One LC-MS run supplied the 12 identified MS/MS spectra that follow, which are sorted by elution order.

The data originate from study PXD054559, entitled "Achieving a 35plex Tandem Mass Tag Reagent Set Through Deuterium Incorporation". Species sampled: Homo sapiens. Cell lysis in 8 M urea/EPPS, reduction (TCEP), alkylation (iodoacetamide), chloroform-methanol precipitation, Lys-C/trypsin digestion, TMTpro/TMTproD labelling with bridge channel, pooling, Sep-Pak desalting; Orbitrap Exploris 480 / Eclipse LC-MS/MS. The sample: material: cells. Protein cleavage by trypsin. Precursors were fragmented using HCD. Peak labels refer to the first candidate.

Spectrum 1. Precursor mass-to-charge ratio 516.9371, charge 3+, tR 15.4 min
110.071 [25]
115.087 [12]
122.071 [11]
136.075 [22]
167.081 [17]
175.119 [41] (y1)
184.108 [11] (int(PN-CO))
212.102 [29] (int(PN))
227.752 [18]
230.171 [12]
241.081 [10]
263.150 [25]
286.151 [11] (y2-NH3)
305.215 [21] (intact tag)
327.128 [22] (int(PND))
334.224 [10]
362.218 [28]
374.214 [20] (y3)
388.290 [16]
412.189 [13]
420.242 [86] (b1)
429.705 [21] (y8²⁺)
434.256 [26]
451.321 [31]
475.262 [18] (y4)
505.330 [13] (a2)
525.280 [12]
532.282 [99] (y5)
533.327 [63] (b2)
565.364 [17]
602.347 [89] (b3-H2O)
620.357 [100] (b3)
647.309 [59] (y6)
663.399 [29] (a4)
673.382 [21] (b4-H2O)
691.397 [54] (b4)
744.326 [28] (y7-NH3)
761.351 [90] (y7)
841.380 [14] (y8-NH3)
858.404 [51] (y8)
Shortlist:
1) [TMTpro]-DISAPNDGTAQR [secure, 99%]
PTMs: a TMTpro tag on the N-terminus
Protein match: Tyrosyl-DNA phosphodiesterase 1 (TDP1, Q9NUW8)
Residues: 115-126
Protein's organism: Homo sapiens

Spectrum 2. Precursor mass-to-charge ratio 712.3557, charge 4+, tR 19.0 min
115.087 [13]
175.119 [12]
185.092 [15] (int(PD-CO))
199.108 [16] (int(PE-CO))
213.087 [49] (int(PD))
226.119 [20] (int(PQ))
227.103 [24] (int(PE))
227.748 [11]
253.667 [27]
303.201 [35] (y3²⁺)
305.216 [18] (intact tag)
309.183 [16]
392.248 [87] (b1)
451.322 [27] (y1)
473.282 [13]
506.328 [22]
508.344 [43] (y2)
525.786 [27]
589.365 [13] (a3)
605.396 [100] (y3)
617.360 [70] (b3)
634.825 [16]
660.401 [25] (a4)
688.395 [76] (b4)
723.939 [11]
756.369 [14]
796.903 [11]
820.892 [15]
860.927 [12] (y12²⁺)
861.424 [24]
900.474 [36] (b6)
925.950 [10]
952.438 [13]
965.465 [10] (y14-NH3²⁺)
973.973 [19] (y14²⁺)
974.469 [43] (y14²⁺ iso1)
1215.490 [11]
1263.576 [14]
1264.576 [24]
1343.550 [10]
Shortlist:
1) [TMTpro]-SPQAPDPEEEENRDSQQPGK[TMTpro] [probable, 90%]
PTMs: a TMTpro tag on the N-terminus and a TMTpro tag on K20
Protein match: Fanconi anemia group E protein (FANCE, Q9HB96)
Residues: 180-199
Protein's organism: Homo sapiens

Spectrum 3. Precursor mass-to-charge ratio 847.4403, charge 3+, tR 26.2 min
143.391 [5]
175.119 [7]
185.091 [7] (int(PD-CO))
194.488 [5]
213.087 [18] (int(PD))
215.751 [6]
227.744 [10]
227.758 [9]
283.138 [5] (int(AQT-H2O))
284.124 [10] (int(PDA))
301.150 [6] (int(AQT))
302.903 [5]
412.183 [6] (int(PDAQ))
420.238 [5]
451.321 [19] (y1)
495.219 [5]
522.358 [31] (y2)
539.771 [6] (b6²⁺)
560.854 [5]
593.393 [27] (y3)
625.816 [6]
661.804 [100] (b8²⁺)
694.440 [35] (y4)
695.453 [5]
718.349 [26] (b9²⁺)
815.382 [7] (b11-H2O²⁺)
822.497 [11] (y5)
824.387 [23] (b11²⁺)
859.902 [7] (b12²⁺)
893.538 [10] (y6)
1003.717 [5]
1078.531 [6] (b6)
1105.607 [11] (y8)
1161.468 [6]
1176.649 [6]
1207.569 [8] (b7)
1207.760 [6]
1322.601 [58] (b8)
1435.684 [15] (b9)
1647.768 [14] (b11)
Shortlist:
1) [TMTpro]-RTEEEEEDLPDAQTAAK[TMTpro] [secure, 99%]
PTMs: a TMTpro tag on the N-terminus and a TMTpro tag on K17
Protein match: Regulator of G-protein signaling 10 (RGS10, O43665)
Residues: 157-173
Protein's organism: Homo sapiens

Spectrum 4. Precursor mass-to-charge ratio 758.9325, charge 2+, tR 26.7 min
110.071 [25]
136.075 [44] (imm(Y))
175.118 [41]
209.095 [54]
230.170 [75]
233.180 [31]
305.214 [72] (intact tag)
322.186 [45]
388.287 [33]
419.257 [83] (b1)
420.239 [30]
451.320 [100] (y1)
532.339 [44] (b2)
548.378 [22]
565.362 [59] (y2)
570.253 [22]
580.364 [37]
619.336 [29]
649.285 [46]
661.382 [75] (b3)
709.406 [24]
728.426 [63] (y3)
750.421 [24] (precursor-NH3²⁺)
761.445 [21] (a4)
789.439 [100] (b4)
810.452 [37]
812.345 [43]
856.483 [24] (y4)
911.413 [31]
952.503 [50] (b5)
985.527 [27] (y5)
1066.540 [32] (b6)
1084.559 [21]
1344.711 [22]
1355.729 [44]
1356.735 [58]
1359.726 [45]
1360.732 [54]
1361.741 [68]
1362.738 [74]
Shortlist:
1) [TMTpro]-NLEQYNK[TMTpro] [secure, 99%]
PTMs: a TMTpro tag on the N-terminus and a TMTpro tag on K7
Protein match: Structural maintenance of chromosomes protein 3 (SMC3, Q9UQE7)
Residues: 430-436
Protein's organism: Homo sapiens

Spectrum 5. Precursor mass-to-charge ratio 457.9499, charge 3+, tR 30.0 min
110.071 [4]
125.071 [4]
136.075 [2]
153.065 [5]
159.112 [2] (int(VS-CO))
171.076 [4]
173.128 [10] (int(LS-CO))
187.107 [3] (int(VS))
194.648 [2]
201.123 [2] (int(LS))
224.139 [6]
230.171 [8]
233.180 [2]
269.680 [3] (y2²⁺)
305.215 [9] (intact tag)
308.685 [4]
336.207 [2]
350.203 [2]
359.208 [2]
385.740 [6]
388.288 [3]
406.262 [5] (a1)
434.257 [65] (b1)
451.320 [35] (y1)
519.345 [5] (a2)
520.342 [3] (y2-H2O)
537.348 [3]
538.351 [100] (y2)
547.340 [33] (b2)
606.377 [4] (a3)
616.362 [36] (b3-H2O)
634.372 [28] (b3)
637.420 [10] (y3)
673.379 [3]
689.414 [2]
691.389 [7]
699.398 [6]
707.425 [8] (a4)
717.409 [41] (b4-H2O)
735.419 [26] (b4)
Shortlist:
1) [TMTpro]-ELSTVSK[TMTpro] [secure, 99%]
PTMs: a TMTpro tag on the N-terminus and a TMTpro tag on K7
Protein match: A-kinase anchor protein 1, mitochondrial (AKAP1, Q92667)
Residues: 81-87
Protein's organism: Homo sapiens

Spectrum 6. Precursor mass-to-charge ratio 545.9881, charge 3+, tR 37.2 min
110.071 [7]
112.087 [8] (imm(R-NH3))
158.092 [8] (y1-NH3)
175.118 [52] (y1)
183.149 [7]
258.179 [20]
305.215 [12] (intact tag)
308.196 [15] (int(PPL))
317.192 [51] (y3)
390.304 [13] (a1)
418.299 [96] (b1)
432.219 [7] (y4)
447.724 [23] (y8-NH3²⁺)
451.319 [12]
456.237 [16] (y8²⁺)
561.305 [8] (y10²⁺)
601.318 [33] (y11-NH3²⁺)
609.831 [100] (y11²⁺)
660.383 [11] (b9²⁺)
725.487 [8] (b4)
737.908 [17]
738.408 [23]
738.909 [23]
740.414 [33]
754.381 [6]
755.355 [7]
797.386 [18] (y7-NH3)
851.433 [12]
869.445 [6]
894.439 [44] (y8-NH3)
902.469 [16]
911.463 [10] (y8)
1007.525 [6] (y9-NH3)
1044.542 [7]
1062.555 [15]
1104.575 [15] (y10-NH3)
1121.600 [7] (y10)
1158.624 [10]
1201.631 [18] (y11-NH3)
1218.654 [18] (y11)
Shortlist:
1) [TMTpro]-LPPLPPREDAAR [secure, 99%]
PTMs: a TMTpro tag on the N-terminus
Protein match: Protein CREG1 (CREG1, O75629)
Residues: 46-57
Protein's organism: Homo sapiens

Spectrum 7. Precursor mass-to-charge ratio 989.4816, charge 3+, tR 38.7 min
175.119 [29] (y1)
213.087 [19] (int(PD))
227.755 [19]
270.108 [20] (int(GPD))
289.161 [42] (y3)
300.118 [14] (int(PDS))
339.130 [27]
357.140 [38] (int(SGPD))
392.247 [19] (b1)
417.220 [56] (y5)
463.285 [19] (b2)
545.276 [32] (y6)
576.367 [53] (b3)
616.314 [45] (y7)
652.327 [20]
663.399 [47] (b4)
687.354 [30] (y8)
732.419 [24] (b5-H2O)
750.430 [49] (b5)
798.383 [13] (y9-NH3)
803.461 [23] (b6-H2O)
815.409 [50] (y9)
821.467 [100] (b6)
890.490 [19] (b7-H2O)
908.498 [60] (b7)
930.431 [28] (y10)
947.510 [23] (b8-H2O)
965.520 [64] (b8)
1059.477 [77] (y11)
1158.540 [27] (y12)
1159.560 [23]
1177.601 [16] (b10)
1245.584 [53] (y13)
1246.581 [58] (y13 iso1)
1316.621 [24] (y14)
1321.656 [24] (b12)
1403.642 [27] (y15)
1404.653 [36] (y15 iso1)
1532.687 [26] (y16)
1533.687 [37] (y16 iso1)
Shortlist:
1) [TMTpro]-SALSSASGPDSGIESASVEDQAAQGAGGR [secure, 99%]
PTMs: a TMTpro tag on the N-terminus
Protein match: Kinesin-like protein KIF7 (KIF7, Q2M1P5)
Residues: 452-480
Protein's organism: Homo sapiens

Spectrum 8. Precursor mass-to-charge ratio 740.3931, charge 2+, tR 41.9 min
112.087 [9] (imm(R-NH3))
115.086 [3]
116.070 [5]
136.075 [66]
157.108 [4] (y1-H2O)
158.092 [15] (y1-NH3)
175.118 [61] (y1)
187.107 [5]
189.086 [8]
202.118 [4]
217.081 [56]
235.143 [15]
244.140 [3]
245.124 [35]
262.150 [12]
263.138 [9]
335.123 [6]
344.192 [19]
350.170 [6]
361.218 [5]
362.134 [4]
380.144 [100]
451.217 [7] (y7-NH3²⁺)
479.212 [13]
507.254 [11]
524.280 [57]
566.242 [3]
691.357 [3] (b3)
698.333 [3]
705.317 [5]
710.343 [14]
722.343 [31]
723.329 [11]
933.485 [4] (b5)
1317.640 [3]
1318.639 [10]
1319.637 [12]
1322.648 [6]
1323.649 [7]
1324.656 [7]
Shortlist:
1) [TMTpro]-EQELEMLQR [probable, 90%]
PTMs: a TMTpro tag on the N-terminus
Protein match: Splicing factor Cactin (CACTIN, Q8WUQ7)
Residues: 262-270
Protein's organism: Homo sapiens

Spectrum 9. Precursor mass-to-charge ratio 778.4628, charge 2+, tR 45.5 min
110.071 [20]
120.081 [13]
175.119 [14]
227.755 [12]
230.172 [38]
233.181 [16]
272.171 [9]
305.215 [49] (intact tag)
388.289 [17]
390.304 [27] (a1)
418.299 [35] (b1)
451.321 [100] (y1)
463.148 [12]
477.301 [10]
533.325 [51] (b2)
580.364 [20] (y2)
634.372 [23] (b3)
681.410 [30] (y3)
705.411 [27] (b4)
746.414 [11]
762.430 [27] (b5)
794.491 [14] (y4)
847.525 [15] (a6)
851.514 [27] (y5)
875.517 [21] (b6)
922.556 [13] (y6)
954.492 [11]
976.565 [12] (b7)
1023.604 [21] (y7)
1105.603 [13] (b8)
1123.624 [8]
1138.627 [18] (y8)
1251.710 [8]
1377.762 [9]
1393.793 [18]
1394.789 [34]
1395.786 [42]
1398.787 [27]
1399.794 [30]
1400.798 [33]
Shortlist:
1) [TMTpro]-IDTAGLTEK[TMTpro] [secure, 99%]
PTMs: a TMTpro tag on the N-terminus and a TMTpro tag on K9
Protein match: Sperm-associated antigen 1 (SPAG1, Q07617)
Residues: 195-203
Protein's organism: Homo sapiens

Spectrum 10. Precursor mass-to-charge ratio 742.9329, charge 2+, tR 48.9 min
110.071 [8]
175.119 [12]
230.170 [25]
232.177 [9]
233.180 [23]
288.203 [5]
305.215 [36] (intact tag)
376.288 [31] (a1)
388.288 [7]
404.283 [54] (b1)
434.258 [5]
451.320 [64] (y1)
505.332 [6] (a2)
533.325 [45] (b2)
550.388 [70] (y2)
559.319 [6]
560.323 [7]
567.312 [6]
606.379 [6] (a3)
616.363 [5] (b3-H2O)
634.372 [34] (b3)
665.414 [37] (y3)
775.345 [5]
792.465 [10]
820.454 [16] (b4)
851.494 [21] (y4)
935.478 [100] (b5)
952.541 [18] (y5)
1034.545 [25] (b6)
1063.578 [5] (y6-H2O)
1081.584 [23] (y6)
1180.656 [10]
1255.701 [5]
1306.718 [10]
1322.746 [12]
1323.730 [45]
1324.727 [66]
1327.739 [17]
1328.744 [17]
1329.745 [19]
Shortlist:
1) [TMTpro]-VETWDVK[TMTpro] [secure, 99%]
PTMs: a TMTpro tag on the N-terminus and a TMTpro tag on K7
Protein match: Neurobeachin-like protein 2 (NBEAL2, Q6ZNJ1)
Residues: 877-883
Protein's organism: Homo sapiens

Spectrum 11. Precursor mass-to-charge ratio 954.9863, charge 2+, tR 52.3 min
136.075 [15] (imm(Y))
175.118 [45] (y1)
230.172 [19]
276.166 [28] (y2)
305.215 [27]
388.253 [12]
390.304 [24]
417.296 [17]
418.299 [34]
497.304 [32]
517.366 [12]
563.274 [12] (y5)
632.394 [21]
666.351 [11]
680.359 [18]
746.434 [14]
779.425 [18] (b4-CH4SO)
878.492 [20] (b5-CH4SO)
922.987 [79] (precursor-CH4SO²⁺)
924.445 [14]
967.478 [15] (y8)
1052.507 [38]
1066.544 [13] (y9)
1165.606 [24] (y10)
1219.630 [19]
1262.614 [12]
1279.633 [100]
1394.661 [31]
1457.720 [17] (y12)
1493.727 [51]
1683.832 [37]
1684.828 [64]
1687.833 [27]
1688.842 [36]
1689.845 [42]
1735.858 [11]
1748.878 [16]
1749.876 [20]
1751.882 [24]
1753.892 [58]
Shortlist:
1) [TMTpro]-M[Oxidation]YEVVYQIGTETR [probable, 90%]
PTMs: a TMTpro tag on the N-terminus and oxidation on M1
Protein match: Prenylcysteine oxidase 1 (PCYOX1, Q9UHG3)
Residues: 292-304
Protein's organism: Homo sapiens

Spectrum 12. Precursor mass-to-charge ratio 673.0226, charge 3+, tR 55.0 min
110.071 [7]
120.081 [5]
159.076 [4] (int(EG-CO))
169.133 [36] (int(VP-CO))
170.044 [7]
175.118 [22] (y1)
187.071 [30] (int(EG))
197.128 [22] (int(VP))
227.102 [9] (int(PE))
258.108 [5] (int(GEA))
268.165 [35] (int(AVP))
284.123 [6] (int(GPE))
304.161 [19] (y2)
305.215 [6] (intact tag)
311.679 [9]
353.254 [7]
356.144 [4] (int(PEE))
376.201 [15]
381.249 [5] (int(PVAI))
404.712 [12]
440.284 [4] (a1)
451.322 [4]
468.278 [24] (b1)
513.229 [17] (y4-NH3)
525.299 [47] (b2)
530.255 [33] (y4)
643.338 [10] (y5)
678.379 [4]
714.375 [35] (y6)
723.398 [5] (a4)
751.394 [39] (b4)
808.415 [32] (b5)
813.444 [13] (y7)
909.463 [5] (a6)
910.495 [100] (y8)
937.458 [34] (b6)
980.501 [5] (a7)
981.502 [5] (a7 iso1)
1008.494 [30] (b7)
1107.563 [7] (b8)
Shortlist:
1) [TMTpro]-YGPEGEAVPVAIPEER [secure, 99%]
PTMs: a TMTpro tag on the N-terminus
Protein match: DNA polymerase subunit gamma-1 (POLG, P54098)
Residues: 178-193
Protein's organism: Homo sapiens